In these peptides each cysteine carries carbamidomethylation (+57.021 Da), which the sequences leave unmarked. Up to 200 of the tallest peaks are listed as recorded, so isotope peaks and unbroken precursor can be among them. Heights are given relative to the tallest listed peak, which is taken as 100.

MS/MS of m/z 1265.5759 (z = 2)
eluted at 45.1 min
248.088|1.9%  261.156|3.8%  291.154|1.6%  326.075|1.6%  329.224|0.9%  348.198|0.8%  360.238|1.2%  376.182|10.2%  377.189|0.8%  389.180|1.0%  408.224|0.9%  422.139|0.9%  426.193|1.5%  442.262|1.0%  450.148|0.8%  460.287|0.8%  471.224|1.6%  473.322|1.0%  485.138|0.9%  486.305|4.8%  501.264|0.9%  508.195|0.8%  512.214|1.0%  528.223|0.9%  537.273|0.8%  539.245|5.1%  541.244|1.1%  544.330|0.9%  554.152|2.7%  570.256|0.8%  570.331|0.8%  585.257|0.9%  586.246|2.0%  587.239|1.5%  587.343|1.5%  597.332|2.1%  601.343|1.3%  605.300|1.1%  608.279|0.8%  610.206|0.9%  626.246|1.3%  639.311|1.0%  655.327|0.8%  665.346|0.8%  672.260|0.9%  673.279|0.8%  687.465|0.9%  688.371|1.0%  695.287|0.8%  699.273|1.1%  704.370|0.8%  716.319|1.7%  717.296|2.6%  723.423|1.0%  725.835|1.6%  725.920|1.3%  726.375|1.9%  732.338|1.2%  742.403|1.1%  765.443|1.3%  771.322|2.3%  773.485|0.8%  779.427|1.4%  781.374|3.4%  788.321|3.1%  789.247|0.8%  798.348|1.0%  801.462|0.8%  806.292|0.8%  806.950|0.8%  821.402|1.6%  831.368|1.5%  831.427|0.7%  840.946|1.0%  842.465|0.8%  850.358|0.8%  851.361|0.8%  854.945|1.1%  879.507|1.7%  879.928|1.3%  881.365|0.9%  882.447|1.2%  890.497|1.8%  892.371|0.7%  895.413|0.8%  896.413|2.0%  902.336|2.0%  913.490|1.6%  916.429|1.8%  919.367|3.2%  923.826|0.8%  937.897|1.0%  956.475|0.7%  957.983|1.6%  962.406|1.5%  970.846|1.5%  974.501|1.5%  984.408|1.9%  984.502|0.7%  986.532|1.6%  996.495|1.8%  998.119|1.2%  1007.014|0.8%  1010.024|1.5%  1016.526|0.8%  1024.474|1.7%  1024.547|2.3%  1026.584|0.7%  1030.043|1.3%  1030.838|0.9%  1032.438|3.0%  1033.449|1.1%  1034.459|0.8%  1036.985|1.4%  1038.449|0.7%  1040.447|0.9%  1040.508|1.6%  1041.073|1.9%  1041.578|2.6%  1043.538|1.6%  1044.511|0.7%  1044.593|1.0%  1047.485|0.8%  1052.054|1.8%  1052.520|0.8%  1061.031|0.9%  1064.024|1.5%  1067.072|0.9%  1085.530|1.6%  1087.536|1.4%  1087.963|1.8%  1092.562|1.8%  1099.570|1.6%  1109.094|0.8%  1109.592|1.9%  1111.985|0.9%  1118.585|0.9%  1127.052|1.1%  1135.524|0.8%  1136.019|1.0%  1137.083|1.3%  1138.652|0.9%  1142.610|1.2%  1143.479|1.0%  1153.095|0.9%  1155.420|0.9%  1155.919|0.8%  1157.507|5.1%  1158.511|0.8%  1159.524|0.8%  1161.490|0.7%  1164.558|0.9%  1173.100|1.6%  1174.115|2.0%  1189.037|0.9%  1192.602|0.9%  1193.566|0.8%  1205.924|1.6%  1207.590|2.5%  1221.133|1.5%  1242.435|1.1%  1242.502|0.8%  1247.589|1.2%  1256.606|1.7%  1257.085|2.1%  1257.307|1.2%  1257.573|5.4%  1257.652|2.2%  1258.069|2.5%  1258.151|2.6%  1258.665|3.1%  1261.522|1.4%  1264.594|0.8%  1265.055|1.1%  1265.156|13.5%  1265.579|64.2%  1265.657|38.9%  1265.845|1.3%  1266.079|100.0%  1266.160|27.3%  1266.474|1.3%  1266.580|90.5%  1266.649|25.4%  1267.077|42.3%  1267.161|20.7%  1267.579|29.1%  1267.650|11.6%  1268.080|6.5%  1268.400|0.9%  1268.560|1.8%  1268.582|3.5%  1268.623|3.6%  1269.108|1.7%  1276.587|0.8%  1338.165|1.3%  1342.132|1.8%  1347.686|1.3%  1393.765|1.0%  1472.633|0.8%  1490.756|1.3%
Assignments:
| m/z | ion |
|---|---|
| 1266.08 | precursor²⁺ 13C |
| 1266.58 | precursor²⁺ 13C2 |
| 1265.58 | precursor²⁺ |
| 1267.08 | precursor²⁺ 13C3 |
| 376.18 | y4 |
| 1257.57 | b12-NH3 |
| 539.25 | y5 |
| 1157.51 | y10 |
| 261.16 | y3 |
| 781.37 | y7 |
| 919.37 | b9 |
| 788.32 | b8 |
| 1032.44 | b10 |
| 717.30 | b7 |
| 1257.09 | precursor-NH3²⁺ |
| 902.34 | b9-NH3 |
| 586.25 | b6 |
| 1024.47 | y9-H2O |
| 471.22 | b5 |
| 699.27 | b7-H2O |
| 1033.45 | b10 13C |
| 1143.48 | b11-H2O |
| 1159.52 | y10 13C2 |
| 377.19 | y4 13C |
| 895.41 | y8 |
| 1158.51 | y10 13C |
| 1034.46 | b10 13C2 |
| 1161.49 | b11 |
Possible peptides:
- LGDNADMAMIELVDFNEIYN[+0.9840]GGK: 0.25
- LGDNADMAMIELVDFNELYN[+0.9840]GGK: 0.25
- anything else: 0.50
Precursor neutral mass: 2529.137 Da

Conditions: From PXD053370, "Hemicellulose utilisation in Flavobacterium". The sample material stems from Flavobacterium sp. F52. Conditions of this sample: material: whole cells; medium: minimal A medium with glucose. The protein sample was treated with trypsin for digestion. MS instrument: Orbitrap Fusion.